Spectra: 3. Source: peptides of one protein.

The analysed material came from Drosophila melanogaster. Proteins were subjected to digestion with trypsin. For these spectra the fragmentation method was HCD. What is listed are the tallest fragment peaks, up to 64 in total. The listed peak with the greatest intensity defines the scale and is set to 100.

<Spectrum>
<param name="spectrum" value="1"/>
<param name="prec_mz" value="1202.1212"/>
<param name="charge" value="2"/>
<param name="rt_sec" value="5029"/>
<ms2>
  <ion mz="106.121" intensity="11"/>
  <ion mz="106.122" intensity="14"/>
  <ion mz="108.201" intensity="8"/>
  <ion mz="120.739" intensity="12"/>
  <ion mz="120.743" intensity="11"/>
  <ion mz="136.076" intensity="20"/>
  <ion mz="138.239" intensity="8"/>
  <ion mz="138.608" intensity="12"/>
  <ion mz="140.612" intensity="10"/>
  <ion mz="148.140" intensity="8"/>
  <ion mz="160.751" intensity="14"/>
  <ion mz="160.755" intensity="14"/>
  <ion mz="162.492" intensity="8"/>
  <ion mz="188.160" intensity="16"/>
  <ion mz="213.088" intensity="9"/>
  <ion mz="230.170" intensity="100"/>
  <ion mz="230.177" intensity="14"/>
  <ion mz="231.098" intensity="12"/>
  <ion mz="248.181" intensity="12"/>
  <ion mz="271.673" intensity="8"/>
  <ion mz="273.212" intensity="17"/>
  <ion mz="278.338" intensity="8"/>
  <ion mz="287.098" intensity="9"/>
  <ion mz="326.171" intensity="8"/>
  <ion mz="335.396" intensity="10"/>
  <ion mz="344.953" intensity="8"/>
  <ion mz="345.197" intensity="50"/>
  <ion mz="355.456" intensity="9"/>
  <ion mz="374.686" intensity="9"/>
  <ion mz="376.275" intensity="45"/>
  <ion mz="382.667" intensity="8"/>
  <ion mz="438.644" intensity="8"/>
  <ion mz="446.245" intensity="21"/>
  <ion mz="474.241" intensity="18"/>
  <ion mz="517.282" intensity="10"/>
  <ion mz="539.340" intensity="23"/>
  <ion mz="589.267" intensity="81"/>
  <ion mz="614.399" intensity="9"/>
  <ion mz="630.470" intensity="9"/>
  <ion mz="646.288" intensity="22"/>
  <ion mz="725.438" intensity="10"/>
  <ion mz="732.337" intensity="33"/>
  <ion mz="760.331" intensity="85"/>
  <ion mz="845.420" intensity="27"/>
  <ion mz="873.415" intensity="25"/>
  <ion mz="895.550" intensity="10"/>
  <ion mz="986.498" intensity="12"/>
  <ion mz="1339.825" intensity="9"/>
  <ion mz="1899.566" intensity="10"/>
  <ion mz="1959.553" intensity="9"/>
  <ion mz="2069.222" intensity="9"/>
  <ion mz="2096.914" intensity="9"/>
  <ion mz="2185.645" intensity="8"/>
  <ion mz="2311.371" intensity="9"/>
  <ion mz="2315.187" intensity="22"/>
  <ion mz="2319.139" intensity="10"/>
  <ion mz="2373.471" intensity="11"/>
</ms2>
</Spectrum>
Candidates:
1) [TMT6plex]-DEDGNLLETEYGLSVYK[TMT6plex]: confident, 99%
Assignments: immonium Y = 136.076; internal ET-H2O = 213.088; tag ion = 230.170; internal ET = 231.098; internal DGN = 287.098; b1+ = 345.197; y1+ = 376.275; a2+ = 446.245; b2+ = 474.241; y2+ = 539.340; b3+ = 589.267; b4+ = 646.288; y4+ = 725.438; a5+ = 732.337; b5+ = 760.331; a6+ = 845.420; b6+ = 873.415; y6+ = 895.550; b7+ = 986.498

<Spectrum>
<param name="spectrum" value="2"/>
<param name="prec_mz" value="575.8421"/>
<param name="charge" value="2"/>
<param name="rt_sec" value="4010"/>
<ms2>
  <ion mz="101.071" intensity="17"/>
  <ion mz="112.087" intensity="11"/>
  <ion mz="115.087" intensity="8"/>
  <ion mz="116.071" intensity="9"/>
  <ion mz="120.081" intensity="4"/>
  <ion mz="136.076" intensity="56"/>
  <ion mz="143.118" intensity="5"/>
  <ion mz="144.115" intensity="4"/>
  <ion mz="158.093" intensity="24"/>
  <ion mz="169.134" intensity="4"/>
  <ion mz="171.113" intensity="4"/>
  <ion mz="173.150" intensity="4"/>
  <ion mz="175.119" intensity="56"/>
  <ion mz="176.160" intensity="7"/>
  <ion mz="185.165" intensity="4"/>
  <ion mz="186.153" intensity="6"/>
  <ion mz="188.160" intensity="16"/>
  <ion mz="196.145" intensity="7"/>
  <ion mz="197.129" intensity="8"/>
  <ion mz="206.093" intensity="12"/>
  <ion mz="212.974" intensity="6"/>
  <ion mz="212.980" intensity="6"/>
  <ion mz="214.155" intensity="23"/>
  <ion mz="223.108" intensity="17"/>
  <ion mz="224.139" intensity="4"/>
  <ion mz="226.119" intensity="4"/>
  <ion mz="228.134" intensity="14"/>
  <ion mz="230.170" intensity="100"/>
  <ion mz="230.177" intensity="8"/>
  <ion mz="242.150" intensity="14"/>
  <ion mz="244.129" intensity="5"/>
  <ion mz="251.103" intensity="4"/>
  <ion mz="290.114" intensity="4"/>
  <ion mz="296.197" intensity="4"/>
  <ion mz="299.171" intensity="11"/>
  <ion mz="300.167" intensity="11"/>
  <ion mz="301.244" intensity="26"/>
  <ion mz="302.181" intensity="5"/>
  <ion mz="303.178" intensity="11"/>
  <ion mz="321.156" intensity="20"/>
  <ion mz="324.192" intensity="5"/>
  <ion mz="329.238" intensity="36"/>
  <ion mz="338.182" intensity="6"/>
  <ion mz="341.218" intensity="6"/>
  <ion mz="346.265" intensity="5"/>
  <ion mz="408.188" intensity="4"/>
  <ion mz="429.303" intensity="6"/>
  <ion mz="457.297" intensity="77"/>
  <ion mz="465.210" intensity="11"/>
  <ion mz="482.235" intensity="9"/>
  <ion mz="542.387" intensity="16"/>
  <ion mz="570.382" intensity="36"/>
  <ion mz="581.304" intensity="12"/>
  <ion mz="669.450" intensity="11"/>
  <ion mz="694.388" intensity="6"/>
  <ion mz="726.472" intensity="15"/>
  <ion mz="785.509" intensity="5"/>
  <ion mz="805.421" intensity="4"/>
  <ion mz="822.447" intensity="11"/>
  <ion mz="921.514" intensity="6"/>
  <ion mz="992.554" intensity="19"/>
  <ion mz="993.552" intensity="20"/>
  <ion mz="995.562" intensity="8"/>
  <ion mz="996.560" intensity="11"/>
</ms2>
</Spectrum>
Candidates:
1) [TMT6plex]-VQIVGSYR: confident, 99%
Assignments: immonium Q = 101.071; immonium R-NH3 = 112.087; immonium Y = 136.076; y1-NH3+ = 158.093; y1+ = 175.119; internal QI-CO = 214.155; internal SY-CO = 223.108; internal VGS-H2O = 226.119; tag ion = 230.170; internal QI = 242.150; internal VGS = 244.129; internal SY = 251.103; a1+ = 301.244; y2-NH3+ = 321.156; b1+ = 329.238; y2+ = 338.182; internal QIV = 341.218; y3-NH3+ = 408.188; a2+ = 429.303; b2+ = 457.297; y4-NH3+ = 465.210; y4+ = 482.235; a3+ = 542.387; b3+ = 570.382; y5+ = 581.304; b4+ = 669.450; y6+ = 694.388; b5+ = 726.472; y7-NH3+ = 805.421; y7+ = 822.447

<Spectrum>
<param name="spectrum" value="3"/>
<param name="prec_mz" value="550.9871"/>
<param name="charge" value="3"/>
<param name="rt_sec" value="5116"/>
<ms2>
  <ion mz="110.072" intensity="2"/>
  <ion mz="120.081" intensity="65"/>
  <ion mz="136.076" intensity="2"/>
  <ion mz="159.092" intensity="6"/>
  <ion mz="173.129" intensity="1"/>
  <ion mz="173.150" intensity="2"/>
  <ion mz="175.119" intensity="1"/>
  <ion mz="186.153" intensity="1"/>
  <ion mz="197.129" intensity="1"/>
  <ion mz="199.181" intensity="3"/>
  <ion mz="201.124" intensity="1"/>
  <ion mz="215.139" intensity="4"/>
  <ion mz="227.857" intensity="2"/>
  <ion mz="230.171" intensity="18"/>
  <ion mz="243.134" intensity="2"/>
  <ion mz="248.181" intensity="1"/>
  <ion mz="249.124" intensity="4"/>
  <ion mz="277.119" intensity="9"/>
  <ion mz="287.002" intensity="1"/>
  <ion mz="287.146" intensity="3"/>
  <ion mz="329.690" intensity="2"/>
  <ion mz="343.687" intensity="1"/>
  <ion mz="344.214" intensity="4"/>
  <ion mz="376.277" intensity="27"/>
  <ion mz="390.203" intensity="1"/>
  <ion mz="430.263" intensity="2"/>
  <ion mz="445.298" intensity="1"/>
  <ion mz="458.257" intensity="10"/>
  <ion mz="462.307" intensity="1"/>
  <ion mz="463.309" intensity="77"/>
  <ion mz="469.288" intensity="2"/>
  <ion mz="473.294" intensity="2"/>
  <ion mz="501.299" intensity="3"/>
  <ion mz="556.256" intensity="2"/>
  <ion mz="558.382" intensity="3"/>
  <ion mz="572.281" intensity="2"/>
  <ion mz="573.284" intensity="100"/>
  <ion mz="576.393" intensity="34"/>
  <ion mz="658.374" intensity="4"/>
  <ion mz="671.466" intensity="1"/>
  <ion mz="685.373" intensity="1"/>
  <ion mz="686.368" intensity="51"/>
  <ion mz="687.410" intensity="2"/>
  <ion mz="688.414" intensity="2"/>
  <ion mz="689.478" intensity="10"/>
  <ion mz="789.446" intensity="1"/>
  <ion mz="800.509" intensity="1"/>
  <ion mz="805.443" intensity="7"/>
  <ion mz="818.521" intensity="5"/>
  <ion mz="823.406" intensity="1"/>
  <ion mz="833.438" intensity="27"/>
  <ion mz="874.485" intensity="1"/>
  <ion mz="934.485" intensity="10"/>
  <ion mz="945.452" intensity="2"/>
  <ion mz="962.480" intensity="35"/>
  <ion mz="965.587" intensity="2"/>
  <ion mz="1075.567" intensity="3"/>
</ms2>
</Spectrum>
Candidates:
1) [TMT6plex]-NNDIFELLSK[TMT6plex]: confident, 99%
Assignments: immonium F = 120.081; internal LS-CO = 173.129; internal LS = 201.124; internal EL-CO = 215.139; tag ion = 230.171; internal EL = 243.134; internal FE-CO = 249.124; internal FE = 277.119; b1+ = 344.214; y1+ = 376.277; internal IFE = 390.203; a2+ = 430.263; y2-H2O+ = 445.298; b2+ = 458.257; y2+ = 463.309; b3-NH3+ = 556.256; y3-H2O+ = 558.382; b3+ = 573.284; y3+ = 576.393; a4+ = 658.374; y4-H2O+ = 671.466; b4+ = 686.368; y4+ = 689.478; y5-H2O+ = 800.509; a5+ = 805.443; y5+ = 818.521; b5+ = 833.438; a6+ = 934.485; b6-NH3+ = 945.452; b6+ = 962.480; y6+ = 965.587; b7+ = 1075.567

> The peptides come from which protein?
DNA replication licensing factor Mcm3 (Mcm3, Q9XYU1).

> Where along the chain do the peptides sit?
DEDGNLLETEYGLSVYK (175-191), VQIVGSYR (232-239), NNDIFELLSK (287-296).

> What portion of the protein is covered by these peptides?
35 of its 819 residues (4%).